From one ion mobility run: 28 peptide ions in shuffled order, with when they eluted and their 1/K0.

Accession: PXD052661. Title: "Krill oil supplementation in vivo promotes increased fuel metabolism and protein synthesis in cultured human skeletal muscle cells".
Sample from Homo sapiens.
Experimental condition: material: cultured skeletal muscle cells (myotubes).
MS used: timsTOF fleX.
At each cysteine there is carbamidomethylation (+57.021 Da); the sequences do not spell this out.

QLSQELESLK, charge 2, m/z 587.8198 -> 1/K0 0.861, RT 23.3 min
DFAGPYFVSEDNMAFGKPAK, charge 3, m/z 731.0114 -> 1/K0 0.898, RT 36.7 min
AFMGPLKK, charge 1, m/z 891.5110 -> 1/K0 1.256, RT 12.9 min
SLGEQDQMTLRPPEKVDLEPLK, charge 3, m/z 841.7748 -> 1/K0 0.926, RT 31.4 min
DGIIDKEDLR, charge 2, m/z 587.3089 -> 1/K0 0.863, RT 17.0 min
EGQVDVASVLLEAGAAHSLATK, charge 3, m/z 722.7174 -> 1/K0 0.929, RT 42.2 min
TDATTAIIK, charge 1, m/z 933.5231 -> 1/K0 1.276, RT 15.2 min
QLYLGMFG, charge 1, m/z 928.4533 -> 1/K0 1.271, RT 47.9 min
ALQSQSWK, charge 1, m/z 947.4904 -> 1/K0 1.267, RT 10.8 min
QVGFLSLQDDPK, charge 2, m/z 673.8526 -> 1/K0 0.911, RT 30.2 min
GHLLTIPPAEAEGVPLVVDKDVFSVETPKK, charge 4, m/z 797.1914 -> 1/K0 0.956, RT 42.1 min
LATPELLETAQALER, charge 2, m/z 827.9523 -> 1/K0 1.004, RT 40.9 min
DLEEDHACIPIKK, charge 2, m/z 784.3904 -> 1/K0 0.946, RT 16.2 min
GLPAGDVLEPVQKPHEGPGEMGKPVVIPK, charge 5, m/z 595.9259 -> 1/K0 0.890, RT 28.1 min
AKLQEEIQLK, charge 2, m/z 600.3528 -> 1/K0 0.856, RT 16.6 min
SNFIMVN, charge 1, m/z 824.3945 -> 1/K0 1.187, RT 29.6 min
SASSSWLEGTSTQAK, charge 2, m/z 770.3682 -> 1/K0 0.933, RT 18.6 min
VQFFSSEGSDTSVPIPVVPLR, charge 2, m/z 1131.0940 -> 1/K0 1.119, RT 50.8 min
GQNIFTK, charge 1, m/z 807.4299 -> 1/K0 1.183, RT 12.0 min
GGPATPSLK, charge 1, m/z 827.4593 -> 1/K0 1.205, RT 11.3 min
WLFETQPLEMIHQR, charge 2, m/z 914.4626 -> 1/K0 1.057, RT 41.4 min
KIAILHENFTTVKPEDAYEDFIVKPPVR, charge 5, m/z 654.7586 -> 1/K0 0.912, RT 36.8 min
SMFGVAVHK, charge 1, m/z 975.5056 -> 1/K0 1.271, RT 16.4 min
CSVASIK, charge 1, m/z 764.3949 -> 1/K0 1.157, RT 8.8 min
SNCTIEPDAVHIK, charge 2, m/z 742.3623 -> 1/K0 0.918, RT 17.5 min
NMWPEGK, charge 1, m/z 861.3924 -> 1/K0 1.220, RT 15.2 min
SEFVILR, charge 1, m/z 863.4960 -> 1/K0 1.237, RT 27.0 min
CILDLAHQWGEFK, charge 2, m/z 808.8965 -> 1/K0 1.003, RT 39.7 min